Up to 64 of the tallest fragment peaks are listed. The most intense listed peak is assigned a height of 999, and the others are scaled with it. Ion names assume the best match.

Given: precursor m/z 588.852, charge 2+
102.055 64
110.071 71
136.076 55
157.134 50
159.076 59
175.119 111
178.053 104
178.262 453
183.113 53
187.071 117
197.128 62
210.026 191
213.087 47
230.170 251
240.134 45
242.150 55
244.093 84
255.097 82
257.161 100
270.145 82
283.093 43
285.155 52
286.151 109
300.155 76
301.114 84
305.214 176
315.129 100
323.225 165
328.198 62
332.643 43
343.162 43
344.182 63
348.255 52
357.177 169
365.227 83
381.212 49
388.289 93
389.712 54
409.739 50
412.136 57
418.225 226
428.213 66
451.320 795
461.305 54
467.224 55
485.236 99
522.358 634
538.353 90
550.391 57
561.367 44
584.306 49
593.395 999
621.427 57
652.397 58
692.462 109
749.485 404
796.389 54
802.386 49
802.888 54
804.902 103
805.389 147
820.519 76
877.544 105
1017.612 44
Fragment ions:
451.320  y1+
522.358  y2+
593.395  y3+
692.462  y4+
749.485  y5+
820.519  y6+
877.544  y7+
187.071  b2+
300.155  b3+
357.177  b4+
428.213  b5+
485.236  b6+
584.306  b7+
467.224  b6-H2O+
159.076  a2+
242.150  internal ALG
285.155  internal GAGV
305.214  intact tag
Rank 1: DALGAGVAAK[+304.2071]
Est. probability: 0.99
Backbone bonds with an ion: 8 of 9
From protein: Transferrin receptor protein 1 (Tfrc, Q62351)
Organism: Mus musculus
Stretches of unproven order: D1-A2

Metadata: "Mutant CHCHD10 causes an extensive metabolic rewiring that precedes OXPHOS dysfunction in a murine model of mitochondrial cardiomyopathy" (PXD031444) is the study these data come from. The sample under study is from Mus musculus. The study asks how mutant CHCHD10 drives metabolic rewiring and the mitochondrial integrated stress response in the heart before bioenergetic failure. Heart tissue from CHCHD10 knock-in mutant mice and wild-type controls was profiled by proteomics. Conditions of this sample: material: heart. Proteins were proteolysed with trypsin. The instrument in this experiment was Orbitrap Fusion Lumos; ions were fragmented by HCD.